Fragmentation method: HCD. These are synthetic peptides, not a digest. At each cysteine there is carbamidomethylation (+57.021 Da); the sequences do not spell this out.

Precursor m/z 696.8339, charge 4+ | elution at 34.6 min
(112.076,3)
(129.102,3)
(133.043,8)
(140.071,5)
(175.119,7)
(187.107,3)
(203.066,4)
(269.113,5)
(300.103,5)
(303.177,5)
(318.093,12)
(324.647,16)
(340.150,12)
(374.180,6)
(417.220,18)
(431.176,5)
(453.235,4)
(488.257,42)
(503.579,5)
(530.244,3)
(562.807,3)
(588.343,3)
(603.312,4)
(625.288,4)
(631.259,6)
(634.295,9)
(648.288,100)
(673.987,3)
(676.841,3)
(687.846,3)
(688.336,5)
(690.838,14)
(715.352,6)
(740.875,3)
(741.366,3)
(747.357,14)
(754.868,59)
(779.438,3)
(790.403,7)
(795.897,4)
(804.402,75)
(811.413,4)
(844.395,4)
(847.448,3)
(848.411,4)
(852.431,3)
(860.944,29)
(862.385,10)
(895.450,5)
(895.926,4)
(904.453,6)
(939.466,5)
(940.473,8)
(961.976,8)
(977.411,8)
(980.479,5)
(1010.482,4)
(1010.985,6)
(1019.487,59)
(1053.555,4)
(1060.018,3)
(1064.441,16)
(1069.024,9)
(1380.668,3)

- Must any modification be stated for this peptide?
  None to report.

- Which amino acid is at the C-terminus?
  Arginine, written R.

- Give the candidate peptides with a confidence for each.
  AMRGALDEQASHIQVLSDDVCANQR 99%

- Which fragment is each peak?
  133.043 imm. C(cam), 175.119 y1+, 203.066 int. SD, 303.177 y2+, 318.093 int. SDD, 324.647 y5++, 374.180 y6++, 417.220 y3+, 431.176 int. LSDD, 488.257 y4+, 503.579 b14+++, 603.312 b17+++, 625.288 b12-H2O++, 631.259 y5-NH3+, 634.295 b12++, 648.288 y5+, 690.838 b13++, 715.352 b7+, 747.357 y6+, 754.868 b14++, 804.402 b15++, 844.395 b8+, 852.431 b16-NH3++, 860.944 b16++, 862.385 y7+, 895.450 b17-H2O++, 904.453 b17++, 961.976 b18++, 977.411 y8+, 1010.482 b19-H2O++, 1010.985 b19-H2O++ iso1, 1019.487 b19++, 1060.018 b20-H2O++, 1064.441 y9+, 1069.024 b20++, 1380.668 b13+